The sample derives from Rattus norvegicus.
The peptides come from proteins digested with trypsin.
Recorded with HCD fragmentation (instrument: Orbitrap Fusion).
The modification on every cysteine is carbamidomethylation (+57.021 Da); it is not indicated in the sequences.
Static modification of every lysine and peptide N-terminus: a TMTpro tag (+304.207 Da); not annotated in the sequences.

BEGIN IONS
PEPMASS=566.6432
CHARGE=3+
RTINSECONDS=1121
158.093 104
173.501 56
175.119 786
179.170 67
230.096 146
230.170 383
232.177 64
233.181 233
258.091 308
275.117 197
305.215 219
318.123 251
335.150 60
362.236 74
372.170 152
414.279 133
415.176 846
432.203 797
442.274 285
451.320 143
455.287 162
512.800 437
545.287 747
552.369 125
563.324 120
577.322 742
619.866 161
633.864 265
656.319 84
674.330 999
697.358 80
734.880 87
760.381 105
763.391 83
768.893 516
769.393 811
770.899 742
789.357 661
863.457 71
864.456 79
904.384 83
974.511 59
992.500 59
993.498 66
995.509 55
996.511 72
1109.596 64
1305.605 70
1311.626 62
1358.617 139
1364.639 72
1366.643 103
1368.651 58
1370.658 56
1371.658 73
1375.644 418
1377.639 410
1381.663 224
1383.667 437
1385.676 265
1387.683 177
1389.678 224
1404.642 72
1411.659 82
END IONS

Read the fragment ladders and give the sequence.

Converting the precursor at m/z 566.6432 (3+) to neutral mass gives 1696.908 Da.

y series from the C-terminal end, starting value H2O + H+ (19.018):
y1 175.119: +156.101 = R
y2 335.150: +160.031 = C(+57.02)
y3 432.203: +97.053 = P
y4 545.287: +113.084 = L/I
y5 674.330: +129.043 = E
y6 789.357: +115.027 = D
y7 904.384: +115.027 = D
The gap from the last y ion to the whole peptide (MH+) is 793.53, which corresponds to a mass that would fit G + K(+304.21), after taking off the terminal +304.21

Result: <gap 793.53>DDELPCR, incomplete where a mass is shown. Any L could be I.

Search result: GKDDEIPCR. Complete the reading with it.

793.53: (tmtpro)-GK(tmtpro), 793.531 by calculation
The peptide's calculated mass is 1696.906 Da.

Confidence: 99%
Fragment ions:
mz,ion
158.09,y1-NH3
175.12,y1
230.10,internal PC-CO
258.09,internal PC
305.22,tag ion
318.12,y2-NH3
335.15,y2
362.24,b1
415.18,y3-NH3
432.20,y3
455.29,b3^2
512.80,b4^2
545.29,y4
577.32,b5^2
633.86,b6^2
656.32,y5-H2O
674.33,y5
789.36,y6
904.38,y7